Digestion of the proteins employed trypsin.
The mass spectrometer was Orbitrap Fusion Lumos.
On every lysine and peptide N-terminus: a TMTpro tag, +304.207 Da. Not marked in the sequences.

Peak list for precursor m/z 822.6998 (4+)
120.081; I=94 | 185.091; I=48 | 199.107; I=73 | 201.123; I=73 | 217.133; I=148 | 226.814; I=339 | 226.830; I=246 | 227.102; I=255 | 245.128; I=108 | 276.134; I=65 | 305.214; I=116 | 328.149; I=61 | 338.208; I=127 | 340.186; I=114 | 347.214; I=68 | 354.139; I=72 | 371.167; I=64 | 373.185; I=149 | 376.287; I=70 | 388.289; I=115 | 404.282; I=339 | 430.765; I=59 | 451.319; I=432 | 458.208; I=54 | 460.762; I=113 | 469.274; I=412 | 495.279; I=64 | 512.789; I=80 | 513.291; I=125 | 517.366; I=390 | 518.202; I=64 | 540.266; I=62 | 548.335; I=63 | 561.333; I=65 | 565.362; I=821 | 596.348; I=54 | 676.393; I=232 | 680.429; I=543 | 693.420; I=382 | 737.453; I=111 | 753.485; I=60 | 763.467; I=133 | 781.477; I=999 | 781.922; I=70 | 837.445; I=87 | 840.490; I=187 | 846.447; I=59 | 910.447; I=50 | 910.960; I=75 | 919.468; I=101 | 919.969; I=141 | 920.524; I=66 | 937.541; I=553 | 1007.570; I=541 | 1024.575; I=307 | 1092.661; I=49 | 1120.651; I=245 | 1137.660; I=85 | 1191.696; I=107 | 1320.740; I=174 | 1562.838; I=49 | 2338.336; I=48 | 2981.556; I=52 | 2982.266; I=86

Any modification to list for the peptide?
Yes, modified as follows: oxidation on M13.

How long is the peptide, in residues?
It contains 23 residues.

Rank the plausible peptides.
VLYTPEIAENQQM[Oxidation]ISLLSPFQNK (99%)

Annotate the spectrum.
120.081: imm(F)
185.091: internal SP
199.107: internal TP
201.123: internal IS
217.133: internal PF-CO
227.102: internal PE
245.128: internal PF
276.134: internal FQ
305.214: cleaved tag
328.149: internal TPE
340.186: internal PEI
347.214: y3 2+
371.167: internal NQQ
373.185: internal PFQ
376.287: a1
404.282: b1
451.319: y1
460.762: y5-NH3 2+
469.274: y5 2+
512.789: y6 2+
517.366: b2
518.202: internal NQQM[Oxidation]
540.266: internal PEIAE
548.335: y2-NH3
565.362: y2
676.393: y3-NH3
680.429: b3
693.420: y3
753.485: a4
763.467: b4-H2O
781.477: b4
840.490: y4
937.541: y5
1007.570: b6
1024.575: y6
1092.661: a7
1120.651: b7
1137.660: y7
1191.696: b8
1320.740: b9
1562.838: b11